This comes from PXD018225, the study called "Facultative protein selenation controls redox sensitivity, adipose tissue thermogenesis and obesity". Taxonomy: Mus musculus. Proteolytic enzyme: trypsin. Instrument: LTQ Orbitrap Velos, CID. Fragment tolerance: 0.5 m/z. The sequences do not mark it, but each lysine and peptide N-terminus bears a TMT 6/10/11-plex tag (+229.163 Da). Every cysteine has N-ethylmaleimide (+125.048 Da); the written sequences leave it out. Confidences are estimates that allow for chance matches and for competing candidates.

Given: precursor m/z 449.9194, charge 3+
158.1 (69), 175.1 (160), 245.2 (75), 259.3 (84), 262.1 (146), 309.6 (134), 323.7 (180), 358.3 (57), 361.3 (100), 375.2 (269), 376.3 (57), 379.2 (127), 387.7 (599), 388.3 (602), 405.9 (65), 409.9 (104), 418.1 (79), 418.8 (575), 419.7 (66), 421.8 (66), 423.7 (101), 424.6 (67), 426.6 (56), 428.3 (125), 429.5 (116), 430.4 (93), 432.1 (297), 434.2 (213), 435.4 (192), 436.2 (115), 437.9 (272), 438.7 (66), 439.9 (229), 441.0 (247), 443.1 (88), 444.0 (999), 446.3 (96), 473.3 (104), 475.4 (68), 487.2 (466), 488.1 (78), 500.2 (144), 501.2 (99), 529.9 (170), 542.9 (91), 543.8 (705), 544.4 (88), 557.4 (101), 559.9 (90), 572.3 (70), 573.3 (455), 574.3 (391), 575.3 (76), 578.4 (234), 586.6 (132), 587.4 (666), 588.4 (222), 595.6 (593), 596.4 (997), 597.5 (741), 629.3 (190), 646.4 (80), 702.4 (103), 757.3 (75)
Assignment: MREQQALSR
Est. probability: 0.99
Modified residues: only the fixed ones
Elemental formula: C52[13C]4H99N18[15N]O17S
Theoretical neutral mass: 1346.7292 Da
Precursor error: +5.3 ppm
Backbone bonds with an ion: 8 of 8
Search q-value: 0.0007
Protein: Procollagen galactosyltransferase 1 (Colgalt1, Q8K297)
Residues: 589-597
Measured neutral mass: 1346.736 Da
Peak annotations:
158.1 69 y1-NH3
175.1 160 y1
245.2 75 y2-NH3
259.3 84 b2^2
262.1 146 y2
309.6 134 ?
323.7 180 b3^2
358.3 57 ?
361.3 100 b1
375.2 269 y3
376.3 57 y3 M+1
379.2 127 ?
387.7 599 b4^2
388.3 602 ?
405.9 65 ?
409.9 104 ?
418.1 79 ?
418.8 575 ?
419.7 66 ?
421.8 66 ?
423.7 101 ?
424.6 67 ?
426.6 56 ?
428.3 125 ?
429.5 116 ?
430.4 93 ?
432.1 297 ?
434.2 213 ?
435.4 192 ?
436.2 115 ?
437.9 272 ?
438.7 66 ?
439.9 229 ?
441.0 247 ?
443.1 88 ?
444.0 999 p-H2O^3
446.3 96 y4
473.3 104 ?
475.4 68 ?
487.2 466 b6^2
488.1 78 ?
500.2 144 b2-NH3
501.2 99 ?
529.9 170 ?
542.9 91 ?
543.8 705 b7^2
544.4 88 ?
557.4 101 ?
559.9 90 ?
572.3 70 ?
573.3 455 ?
574.3 391 ?
575.3 76 ?
578.4 234 b8-H2O^2
586.6 132 ?
587.4 666 b8^2
588.4 222 ?
595.6 593 ?
596.4 997 ?
597.5 741 ?
629.3 190 b3-NH3
646.4 80 b3
702.4 103 y6
757.3 75 ?